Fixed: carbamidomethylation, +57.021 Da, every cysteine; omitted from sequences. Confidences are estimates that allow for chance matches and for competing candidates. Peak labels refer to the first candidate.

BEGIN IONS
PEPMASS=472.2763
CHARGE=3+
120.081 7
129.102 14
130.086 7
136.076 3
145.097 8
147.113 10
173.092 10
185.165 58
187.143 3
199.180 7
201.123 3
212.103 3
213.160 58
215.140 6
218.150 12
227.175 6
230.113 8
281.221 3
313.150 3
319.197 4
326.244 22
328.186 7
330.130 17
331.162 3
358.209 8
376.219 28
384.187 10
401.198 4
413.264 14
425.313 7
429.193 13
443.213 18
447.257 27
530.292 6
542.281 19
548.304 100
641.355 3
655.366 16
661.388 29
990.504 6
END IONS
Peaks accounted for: 147.113 y1; 218.150 y2; 319.197 y3; 376.219 y4; 447.257 y5; 548.304 y6; 661.388 y7; 990.504 y10; 213.160 b2; 326.244 b3; 425.313 b4; 655.366 b6; 129.102 y1-H2O; 130.086 y1-NH3; 201.123 y2-NH3; 358.209 y4-H2O; 530.292 y6-H2O; 185.165 a2; 145.097 int TA-CO; 173.092 int TA; 187.143 int IT-CO; 199.180 int LI-CO; 212.103 int TAG-H2O; 215.140 int IT; 227.175 int LI; 230.113 int TAG; 328.186 int IVD; 330.130 int VDD; 331.162 int TAGT; 443.213 int IVDD
First choice: VLIVDDVITAGTAK
Probability correct: 99%
Close rivals: none in contention
Modifications: none
Monoisotopic mass: 1413.8079 Da
Error: -0.6 ppm
Share of listed intensity explained: 87%
Observed mass: 1413.807 Da

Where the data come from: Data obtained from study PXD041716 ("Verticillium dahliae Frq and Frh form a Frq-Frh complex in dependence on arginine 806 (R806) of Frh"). organism=Verticillium dahliae JR2. Proteins were proteolysed with trypsin. The spectra were recorded on Q Exactive HF. Multiply charged fragments may be listed at their singly charged m/z, since the data were charge-deconvoluted.